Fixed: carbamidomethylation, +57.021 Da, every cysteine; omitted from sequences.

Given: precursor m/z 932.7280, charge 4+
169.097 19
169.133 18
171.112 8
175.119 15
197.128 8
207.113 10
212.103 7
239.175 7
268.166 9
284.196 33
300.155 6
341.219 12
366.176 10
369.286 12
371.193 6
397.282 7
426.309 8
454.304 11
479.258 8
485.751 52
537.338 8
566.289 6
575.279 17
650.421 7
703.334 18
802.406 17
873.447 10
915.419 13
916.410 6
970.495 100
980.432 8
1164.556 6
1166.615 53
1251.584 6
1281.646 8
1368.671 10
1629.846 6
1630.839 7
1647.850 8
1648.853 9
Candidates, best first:
1. IGLIGLTPEDTHELASPGPNISFSDPVPAVQGEVDR [90%]
Modifications: none; Monoisotopic mass: 3726.8741 Da; Precursor mass error: +2.4 ppm; Explained intensity: 86%; Bonds covered: 14 of 35; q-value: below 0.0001; Protein: Ser/Thr protein phosphatase/nucleotidase, putative (SPO2904, Q5LPE4); Protein positions: 168-203; Organism: Ruegeria pomeroyi; Measured neutral mass: 3726.883 Da
Fragment assignments:
- 175.12: y1
- 575.28: y5
- 703.33: y6
- 802.41: y7
- 873.45: y8
- 970.50: y9
- 485.75: y9 2+
- 1166.62: y11
- 1281.65: y12
- 1368.67: y13
- 171.11: b2
- 284.20: b3
- 397.28: b4
- 454.30: b5
- 1647.85: b16
- 650.42: b7-H2O
- 1629.85: b16-H2O
- 369.29: a4
- 426.31: a5
- 169.10: PA internal
- 169.13: PV-CO internal
- 197.13: PV internal
- 212.10: PN internal
- 268.17: VPA internal
- 341.22: GLIG internal
- 366.18: PGPN internal
- 479.26: PGPNI internal
- 1630.84: b16-H2O isotope
- 1648.85: b16 isotope

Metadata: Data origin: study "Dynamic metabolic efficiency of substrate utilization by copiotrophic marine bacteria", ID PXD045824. The study's record names Alteromonas macleodii and Ruegeria pomeroyi DSS-3. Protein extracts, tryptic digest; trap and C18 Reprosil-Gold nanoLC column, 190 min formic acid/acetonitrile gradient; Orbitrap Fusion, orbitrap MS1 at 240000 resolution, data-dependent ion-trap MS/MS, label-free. The sample: strain: DSS-3; material: cells; medium: acetate. The proteins had been digested by trypsin. What were the spectra measured on? Orbitrap Fusion.